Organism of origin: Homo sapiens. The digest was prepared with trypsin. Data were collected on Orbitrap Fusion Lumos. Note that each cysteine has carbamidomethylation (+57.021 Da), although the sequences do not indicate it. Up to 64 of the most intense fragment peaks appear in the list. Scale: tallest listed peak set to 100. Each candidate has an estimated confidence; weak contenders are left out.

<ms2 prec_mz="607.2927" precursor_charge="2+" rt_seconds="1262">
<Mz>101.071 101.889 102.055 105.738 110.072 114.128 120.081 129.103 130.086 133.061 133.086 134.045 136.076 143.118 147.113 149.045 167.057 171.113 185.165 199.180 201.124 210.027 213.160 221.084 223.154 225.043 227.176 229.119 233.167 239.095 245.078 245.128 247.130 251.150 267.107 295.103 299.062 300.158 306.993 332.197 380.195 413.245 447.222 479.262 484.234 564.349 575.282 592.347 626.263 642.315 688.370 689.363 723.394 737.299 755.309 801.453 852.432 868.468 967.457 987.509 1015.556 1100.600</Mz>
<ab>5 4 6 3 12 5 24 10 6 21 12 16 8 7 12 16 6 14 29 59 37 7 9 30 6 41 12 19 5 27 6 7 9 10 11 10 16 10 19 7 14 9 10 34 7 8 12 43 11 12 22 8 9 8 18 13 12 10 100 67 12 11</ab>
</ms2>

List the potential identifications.
VIEHIMEDLD
ID confidence: 0.99

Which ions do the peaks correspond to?
y1 134.045
y2 247.130
b2 213.160
b4 479.262
b5 592.347
b6 723.394
b7 852.432
b8 967.457
b8++ 484.234
y2-H2O 229.119
a2 185.165
a5 564.349
internal IEH 380.195
imm. E 102.055
imm. H 110.072